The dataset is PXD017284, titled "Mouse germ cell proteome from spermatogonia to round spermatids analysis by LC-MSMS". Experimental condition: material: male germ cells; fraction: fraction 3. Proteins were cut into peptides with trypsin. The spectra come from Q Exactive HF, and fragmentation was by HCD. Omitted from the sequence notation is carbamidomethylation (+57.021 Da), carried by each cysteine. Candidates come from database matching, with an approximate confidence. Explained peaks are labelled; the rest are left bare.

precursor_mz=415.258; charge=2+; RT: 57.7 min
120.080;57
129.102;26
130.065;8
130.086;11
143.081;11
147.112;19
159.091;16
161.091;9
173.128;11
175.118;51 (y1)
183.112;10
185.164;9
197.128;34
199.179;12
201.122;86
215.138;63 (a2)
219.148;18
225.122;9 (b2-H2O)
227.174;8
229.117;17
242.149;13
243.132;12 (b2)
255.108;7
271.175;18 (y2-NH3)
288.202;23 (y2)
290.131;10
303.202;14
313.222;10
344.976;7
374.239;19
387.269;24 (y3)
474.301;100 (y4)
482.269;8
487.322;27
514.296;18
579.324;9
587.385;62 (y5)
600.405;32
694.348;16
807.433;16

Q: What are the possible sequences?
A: ELLSVLR - 90%; alternatively ELLSVIR - 5%
These differ only by I and L, which have the same mass.

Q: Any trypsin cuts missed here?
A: It has none.

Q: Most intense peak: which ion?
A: At m/z 474.301 the ion is y4, which denotes the last 4 residues (SVLR), charge 1+.